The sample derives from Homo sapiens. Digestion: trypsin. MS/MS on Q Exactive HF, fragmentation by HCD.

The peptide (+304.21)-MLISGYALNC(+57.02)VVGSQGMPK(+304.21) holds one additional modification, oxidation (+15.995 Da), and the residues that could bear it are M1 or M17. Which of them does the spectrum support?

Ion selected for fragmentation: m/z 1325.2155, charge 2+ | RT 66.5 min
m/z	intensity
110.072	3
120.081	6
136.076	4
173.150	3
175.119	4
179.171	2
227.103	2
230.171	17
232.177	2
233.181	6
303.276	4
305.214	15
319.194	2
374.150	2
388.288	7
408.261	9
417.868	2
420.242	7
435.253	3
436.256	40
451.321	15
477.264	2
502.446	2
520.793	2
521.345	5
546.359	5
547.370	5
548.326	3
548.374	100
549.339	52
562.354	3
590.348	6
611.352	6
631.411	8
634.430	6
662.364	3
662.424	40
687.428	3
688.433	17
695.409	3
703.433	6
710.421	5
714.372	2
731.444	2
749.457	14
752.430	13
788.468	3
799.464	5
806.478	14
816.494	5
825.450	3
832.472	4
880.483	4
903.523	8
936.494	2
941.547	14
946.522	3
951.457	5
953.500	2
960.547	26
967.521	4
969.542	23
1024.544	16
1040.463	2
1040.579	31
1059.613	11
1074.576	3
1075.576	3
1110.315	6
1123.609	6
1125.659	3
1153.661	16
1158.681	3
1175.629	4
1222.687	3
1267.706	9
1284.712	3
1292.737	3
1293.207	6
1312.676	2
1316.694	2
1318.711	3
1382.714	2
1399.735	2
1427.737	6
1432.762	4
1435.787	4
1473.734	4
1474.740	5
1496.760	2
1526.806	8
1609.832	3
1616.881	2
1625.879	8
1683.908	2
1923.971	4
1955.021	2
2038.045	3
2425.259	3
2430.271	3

The modification lies on M17, hence (+304.21)-MLISGYALNC(+57.02)VVGSQGM(+15.99)PK(+304.21). Placement on M17 fits b1 at 436.256, b2 at 549.339 and b3 at 662.424; placement on M1 does not.

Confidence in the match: 0.99
Peak annotations:
immonium Y 136.076
whole tag 305.214
internal NC(+57.02)V 374.150
a1 408.261
b1 436.256
y1 451.321
a2 521.345
y2 548.374
b2 549.339
y3-CH4SO 631.411
a3 634.430
b3 662.424
y4-CH4SO 688.433
y3 695.409
b4-H2O 731.444
b4 749.457
y4 752.430
b5-H2O 788.468
b5 806.478
y5-CH4SO 816.494
y5 880.483
y6-CH4SO 903.523
a6 941.547
y7-CH4SO 960.547
y6 967.521
b6 969.542
y7 1024.544
b7 1040.579
y8-CH4SO 1059.613
y8 1123.609
b8 1153.661
y9-CH4SO 1158.681
y9 1222.687
b9 1267.706
precursor-CH4SO^2 1293.207
precursor-NH3^2 1316.694
y10-CH4SO 1318.711
y10 1382.714
a10 1399.735
b10 1427.737
y11-CH4SO 1432.762
y11 1496.760
b11 1526.806
y12 1609.832
y13-CH4SO 1616.881
b12 1625.879
b16 1955.021
b17-CH4SO 2038.045